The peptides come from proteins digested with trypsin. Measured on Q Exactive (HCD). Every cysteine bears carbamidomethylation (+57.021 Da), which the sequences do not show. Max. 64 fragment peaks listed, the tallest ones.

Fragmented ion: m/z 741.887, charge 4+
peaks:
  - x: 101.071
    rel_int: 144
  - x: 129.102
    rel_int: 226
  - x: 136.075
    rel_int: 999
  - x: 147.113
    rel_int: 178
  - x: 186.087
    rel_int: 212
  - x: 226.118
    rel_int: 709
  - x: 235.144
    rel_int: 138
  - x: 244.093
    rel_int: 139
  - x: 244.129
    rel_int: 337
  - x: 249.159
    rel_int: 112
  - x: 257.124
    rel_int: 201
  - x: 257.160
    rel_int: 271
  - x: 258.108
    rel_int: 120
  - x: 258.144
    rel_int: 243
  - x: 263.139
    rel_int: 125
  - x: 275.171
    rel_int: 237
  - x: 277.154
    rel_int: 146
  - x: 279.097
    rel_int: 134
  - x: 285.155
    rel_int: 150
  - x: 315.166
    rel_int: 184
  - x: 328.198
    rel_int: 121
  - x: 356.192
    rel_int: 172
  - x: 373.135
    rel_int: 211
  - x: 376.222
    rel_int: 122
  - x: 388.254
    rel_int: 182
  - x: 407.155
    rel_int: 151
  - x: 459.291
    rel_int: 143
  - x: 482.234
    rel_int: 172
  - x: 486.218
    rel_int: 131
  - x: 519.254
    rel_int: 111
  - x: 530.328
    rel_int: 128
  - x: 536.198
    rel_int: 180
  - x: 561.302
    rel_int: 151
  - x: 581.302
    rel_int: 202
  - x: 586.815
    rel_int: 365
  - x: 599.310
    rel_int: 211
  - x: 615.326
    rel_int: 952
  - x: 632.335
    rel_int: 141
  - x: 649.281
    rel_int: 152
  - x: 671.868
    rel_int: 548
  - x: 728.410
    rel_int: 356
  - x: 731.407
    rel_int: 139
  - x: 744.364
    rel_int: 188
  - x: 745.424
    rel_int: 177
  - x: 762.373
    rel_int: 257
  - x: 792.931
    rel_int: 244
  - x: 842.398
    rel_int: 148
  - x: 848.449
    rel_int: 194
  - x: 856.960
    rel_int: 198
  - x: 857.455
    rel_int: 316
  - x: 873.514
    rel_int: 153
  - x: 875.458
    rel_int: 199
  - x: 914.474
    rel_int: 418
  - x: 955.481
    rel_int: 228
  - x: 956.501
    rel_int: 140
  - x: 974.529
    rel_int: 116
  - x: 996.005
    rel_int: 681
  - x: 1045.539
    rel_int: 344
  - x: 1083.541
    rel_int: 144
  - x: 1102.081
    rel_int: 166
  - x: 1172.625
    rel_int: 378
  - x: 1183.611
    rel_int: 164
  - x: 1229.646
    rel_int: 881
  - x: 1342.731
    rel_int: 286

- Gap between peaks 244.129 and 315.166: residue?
  Gap 71.037: alanine (A), residue mass 71.037.

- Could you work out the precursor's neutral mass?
  In daltons, 2963.519, from (m/z − 1.00728) × 4.

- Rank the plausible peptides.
  #1 GSVAGGAVYLVYDQELLGPSDKSQAALQK (confidence 99%)

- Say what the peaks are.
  [(101.07, "imm. Q"), (129.10, "y1-18"), (136.08, "imm. Y"), (147.11, "y1"), (186.09, "int AGG"), (226.12, "b3-18"), (235.14, "int VY-28"), (244.09, "int DQ"), (244.13, "b3"), (249.16, "int YL-28"), (257.12, "int AGGA"), (257.16, "y2-18"), (258.11, "int QE"), (258.14, "y2-17"), (263.14, "int VY"), (275.17, "y2"), (277.15, "int YL"), (279.10, "int YD"), (285.16, "int VAGG"), (315.17, "b4"), (373.14, "int DQE"), (376.22, "int VYL"), (388.25, "y3"), (407.16, "int YDQ"), (459.29, "y4"), (482.23, "b7-18"), (486.22, "int DQEL"), (530.33, "y5"), (536.20, "int YDQE"), (581.30, "b8-18"), (586.82, "y11(2+)"), (599.31, "b8"), (615.33, "y12(2+)"), (671.87, "y13(2+)"), (728.41, "y14(2+)"), (744.36, "b9-18"), (745.42, "y7"), (762.37, "b9"), (792.93, "y15(2+)"), (848.45, "y16-17(2+)"), (856.96, "y16(2+)"), (857.46, "b10-18"), (873.51, "y8"), (875.46, "b10"), (914.47, "y17(2+)"), (974.53, "b11"), (996.01, "y18(2+)"), (1045.54, "y19(2+)"), (1102.08, "y20(2+)"), (1172.63, "y11"), (1183.61, "y21(2+)"), (1229.65, "y12"), (1342.73, "y13")]